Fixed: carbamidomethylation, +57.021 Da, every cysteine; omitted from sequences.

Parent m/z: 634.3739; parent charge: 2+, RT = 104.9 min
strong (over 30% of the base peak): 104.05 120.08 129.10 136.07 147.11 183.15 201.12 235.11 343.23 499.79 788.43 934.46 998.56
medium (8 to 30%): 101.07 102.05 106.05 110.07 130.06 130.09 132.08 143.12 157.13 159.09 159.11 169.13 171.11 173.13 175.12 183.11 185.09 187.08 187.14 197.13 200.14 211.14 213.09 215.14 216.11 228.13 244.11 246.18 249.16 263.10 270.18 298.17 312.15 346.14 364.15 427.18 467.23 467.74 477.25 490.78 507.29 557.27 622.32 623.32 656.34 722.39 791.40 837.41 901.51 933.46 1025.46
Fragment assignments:
ion	m/z
y1-H2O	129.10
y1-NH3	130.09
a2	143.12
y1	147.11
b2	171.11
y2	246.18
b3	270.18
int. PLS	298.17
y3	343.23
y9-H2O++	490.78
y9++	499.79
int. PLSCV	557.27
int. PLSCVV	656.34
y7	788.43
y8	901.51
y9	998.56
Interpretation: LGVPLSCVVPVK
Chance of being right: 99%
Mods: only the fixed ones; Theoretical neutral mass: 1266.7370 Da; Error: -2.9 ppm; Share of listed intensity explained: 32%; Cleavages seen: 7 of 11; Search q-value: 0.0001; Stretches of unproven order: L1-G2, S6-V9

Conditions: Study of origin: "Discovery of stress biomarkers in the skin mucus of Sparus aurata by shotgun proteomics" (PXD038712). Biological source: Sparus aurata. The sample: material: skin mucus; treatment: hypoxia. Peptides were generated by digestion with trypsin. Analysis was carried out on Q Exactive.